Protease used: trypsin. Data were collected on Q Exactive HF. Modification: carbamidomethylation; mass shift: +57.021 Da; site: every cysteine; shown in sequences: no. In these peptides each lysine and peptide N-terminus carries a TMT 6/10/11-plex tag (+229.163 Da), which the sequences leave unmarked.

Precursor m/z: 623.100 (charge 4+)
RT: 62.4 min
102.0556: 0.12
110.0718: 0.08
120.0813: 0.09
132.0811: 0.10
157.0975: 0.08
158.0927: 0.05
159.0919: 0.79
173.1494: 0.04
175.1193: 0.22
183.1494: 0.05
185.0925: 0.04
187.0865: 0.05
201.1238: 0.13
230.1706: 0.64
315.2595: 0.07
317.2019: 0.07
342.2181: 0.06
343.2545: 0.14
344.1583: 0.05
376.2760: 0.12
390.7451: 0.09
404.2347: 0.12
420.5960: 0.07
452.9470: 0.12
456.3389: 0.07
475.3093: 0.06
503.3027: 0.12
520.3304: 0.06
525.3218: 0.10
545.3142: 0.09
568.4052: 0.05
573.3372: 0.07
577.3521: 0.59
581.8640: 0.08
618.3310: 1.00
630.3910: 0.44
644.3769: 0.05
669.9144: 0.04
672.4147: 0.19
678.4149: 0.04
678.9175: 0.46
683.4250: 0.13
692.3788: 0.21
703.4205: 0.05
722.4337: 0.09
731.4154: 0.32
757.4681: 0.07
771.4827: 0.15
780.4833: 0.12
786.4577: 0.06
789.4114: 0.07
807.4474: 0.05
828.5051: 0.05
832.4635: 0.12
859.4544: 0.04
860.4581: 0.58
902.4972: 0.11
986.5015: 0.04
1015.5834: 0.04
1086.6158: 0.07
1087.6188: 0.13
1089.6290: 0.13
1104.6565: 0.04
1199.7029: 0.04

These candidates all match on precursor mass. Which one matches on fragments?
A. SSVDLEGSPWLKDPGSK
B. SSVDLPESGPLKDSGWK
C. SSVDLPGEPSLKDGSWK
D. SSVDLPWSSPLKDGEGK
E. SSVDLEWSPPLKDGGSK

Best fit: E
Matched fragment ions of the b and y series: 8 for A, 6 for B, 6 for C, 6 for D and 17 for E.

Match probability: 90%
Annotation: imm E = 102.0556 | internal SP-CO = 157.0975 | imm W = 159.0919 | internal SP = 185.0925 | whole tag = 230.1706 | b1 = 317.2019 | y1 = 376.2760 | b2 = 404.2347 | y8+++ = 420.5960 | y9+++ = 452.9470 | a3 = 475.3093 | b3 = 503.3027 | y3 = 520.3304 | y6++ = 525.3218 | internal PLK = 568.4052 | y4 = 577.3521 | y7++ = 581.8640 | b4 = 618.3310 | y8++ = 630.3910 | y9-H2O++ = 669.9144 | y9++ = 678.9175 | internal PLKD = 683.4250 | y5 = 692.3788 | a5 = 703.4205 | y10++ = 722.4337 | b5 = 731.4154 | internal PPLKD = 780.4833 | a6 = 832.4635 | b6 = 860.4581
Likely also present: LISEVIGER [z=2] - y1 = 175.1193 | b2 = 456.3389 | y5 = 573.3372 | b4 = 672.4147 | b5 = 771.4827 | y7 = 789.4114 | y8 = 902.4972